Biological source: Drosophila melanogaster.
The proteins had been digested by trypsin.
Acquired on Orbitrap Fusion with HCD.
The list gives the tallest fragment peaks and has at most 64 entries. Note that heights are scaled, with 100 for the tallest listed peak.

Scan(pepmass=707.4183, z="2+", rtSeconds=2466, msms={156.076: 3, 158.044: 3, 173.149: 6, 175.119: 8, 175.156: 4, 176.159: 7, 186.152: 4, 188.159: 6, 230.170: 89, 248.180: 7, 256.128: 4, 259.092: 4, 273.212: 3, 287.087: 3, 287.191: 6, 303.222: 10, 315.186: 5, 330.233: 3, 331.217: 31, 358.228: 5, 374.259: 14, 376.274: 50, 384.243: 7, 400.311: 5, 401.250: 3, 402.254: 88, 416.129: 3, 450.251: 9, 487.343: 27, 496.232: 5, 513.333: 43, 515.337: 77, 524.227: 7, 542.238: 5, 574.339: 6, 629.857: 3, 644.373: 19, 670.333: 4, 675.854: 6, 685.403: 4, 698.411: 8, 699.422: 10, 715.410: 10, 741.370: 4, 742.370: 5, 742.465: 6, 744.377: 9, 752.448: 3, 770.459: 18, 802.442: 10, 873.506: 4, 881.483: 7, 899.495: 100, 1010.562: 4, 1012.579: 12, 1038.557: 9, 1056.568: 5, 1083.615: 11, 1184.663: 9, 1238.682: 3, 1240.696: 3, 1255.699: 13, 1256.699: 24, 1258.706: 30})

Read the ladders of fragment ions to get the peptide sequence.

The precursor at m/z 707.4183, charge 2+, has a neutral mass of 1412.822 Da.

With water plus a proton (19.018) as the starting point, the y ladder from the C-terminus reads:
y1 376.274: +357.256 = K(+229.16)
y2 513.333: +137.059 = H
y3 644.373: +131.040 = M
y4 715.410: +71.037 = A
y5 802.442: +87.032 = S
y6 899.495: +97.053 = P
y7 1012.579: +113.084 = L/I
y8 1083.615: +71.036 = A
What is left from the last y ion to MH+: 330.21 = T with the terminal +229.16

b ladder (N-terminus first), start = proton (1.007):
b1 331.217: +330.210 = T with the terminal +229.16
b2 402.254: +71.037 = A
b3 515.337: +113.083 = L/I
b5 699.422: +184.085 = a gap that fits P + S (order open)
b6 770.459: +71.037 = A
b8 1038.557: +268.098 = a gap that fits H + M (order open)
From the end of the b ladder to the whole peptide (MH+, less water): 357.26 = K(+229.16)

The matching sequence is (tmt)-TALPSAMHK(tmt), which has a calculated mass of 1412.822 Da. These steps cannot tell L from I.

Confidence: 0.99
Annotated peaks:
mz,ion
376.274,y1
513.333,y2
644.373,y3
715.410,y4
802.442,y5
899.495,y6
450.251,y6++
1012.579,y7
1083.615,y8
331.217,b1
402.254,b2
515.337,b3
699.422,b5
770.459,b6
1038.557,b8
881.483,y6-H2O
384.243,b2-H2O
752.448,b6-H2O
303.222,a1
374.259,a2
487.343,a3
742.465,a6
1010.562,a8
698.411,p-H2O++
256.128,int PSA
524.227,int PSAMH
230.170,whole tag